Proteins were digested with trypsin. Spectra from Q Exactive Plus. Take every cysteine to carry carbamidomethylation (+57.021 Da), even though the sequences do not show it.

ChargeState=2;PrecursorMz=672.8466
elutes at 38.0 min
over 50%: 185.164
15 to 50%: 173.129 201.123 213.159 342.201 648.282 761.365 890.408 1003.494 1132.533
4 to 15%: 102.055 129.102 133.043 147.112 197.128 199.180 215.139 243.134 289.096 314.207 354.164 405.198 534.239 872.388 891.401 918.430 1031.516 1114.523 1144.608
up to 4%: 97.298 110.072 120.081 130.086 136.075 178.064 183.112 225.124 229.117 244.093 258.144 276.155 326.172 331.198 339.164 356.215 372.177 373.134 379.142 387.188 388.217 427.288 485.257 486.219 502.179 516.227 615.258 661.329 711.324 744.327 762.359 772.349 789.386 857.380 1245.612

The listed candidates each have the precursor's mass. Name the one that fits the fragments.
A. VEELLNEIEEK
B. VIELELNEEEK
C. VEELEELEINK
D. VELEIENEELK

B

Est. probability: 99%
Peak annotations: a2 185.164 | b2 213.159 | y9 1132.533 | y8 1003.494 | y7 890.408 | y6 761.365 | y5 648.282 | b3 342.201 | internal IE 243.134 | internal IE-CO 215.139 | y9-H2O 1114.523 | a3 314.207 | y4 534.239 | y3 405.198 | y1-H2O 129.102 | y1 147.112 | imm. E 102.055 | y3-H2O 387.188 | internal NEE 373.134 | y2 276.155 | y2-H2O 258.144 | internal IE-H2O 225.124 | internal ELNE 486.219 | internal NE 244.093 | y6-H2O²⁺ 372.177 | y4-H2O 516.227 | internal IEL 356.215 | internal IELE 485.257 | internal NEEE 502.179 | y10 1245.612 | y1-NH3 130.086